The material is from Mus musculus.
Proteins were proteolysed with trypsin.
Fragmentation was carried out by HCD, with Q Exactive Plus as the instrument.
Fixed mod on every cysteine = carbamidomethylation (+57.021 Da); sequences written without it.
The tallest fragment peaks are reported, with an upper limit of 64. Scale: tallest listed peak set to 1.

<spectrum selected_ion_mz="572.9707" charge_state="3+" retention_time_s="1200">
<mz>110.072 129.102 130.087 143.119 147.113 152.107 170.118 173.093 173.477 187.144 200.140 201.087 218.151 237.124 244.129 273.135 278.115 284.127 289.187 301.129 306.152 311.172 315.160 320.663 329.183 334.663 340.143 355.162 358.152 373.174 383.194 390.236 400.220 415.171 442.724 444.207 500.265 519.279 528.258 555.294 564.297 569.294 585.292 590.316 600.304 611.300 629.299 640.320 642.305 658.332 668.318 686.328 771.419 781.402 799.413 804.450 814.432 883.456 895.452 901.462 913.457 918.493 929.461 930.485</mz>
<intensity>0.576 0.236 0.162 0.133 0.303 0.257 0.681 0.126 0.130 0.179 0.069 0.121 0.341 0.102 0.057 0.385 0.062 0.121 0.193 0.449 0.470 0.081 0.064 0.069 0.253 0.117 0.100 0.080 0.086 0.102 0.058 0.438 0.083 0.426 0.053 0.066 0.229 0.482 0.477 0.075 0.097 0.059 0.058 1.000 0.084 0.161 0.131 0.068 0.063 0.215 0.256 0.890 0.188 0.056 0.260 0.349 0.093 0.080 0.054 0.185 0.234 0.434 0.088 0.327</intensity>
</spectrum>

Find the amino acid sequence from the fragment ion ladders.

At charge 3+, a precursor m/z of 572.9707 gives a neutral mass of 1715.890 Da.

Starting from water plus a proton (19.018), the y series reads from the C-terminus:
y1 147.113: +128.095 = K
y2 218.151: +71.038 = A
y3 289.187: +71.036 = A
y4 390.236: +101.049 = T
y5 519.279: +129.043 = E
y6 590.316: +71.037 = A
y? 804.450: +214.134 = possibly L/I + T
y? 918.493: +114.043 = N
Remaining mass between the last y ion and MH+: 798.40 = a gap, not read here

b series (read from the N-terminus; start 1.007, a proton):
b2 301.129: +300.122 = possibly H + Y, or N + W
b3 358.152: +57.023 = G
b4 415.171: +57.019 = G
b5 528.258: +113.087 = L/I
b7 686.328: +158.070 = possibly A + S, or G + T
b8 799.413: +113.085 = L/I
b9 913.457: +114.044 = N

Sequence with mass gaps: {300.122}GGL{158.070}LN{214.134}AETAAK. Read L as L or I.

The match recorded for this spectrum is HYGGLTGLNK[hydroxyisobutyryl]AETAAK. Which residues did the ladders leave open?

HY weighs 300.122, for the gap of 300.122.
TG weighs 158.069, for the gap of 158.070.
K[hydroxyisobutyryl] weighs 214.132, for the gap of 214.134.
The whole peptide comes to 1715.884 Da, against 1715.890 measured.

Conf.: 90%
Identified fragments:
imm. H 110.07
y(1)-H2O 129.10
y(1)-NH3 130.09
y(1) 147.11
int(TA) 173.09
y(2)-H2O 200.14
int(AE) 201.09
y(2) 218.15
int(TAA) 244.13
a(2) 273.14
int(YGG) 278.12
y(3) 289.19
b(2) 301.13
b(6)-H2O++ 306.15
b(6)++ 315.16
int(NK[hydroxyisobutyryl]) 329.18
b(7)-H2O++ 334.66
b(3)-H2O 340.14
b(3) 358.15
int(AETA) 373.17
y(4) 390.24
int(NK[hydroxyisobutyryl]A) 400.22
b(4) 415.17
a(5) 500.27
y(5) 519.28
b(5) 528.26
b(10)-H2O++ 555.29
b(10)++ 564.30
y(6) 590.32
b(6)-H2O 611.30
a(7) 658.33
b(7)-H2O 668.32
b(7) 686.33
a(8) 771.42
b(8)-H2O 781.40
b(8) 799.41
y(7) 804.45
b(9)-H2O 895.45
y(8)-NH3 901.46
b(9) 913.46
y(8) 918.49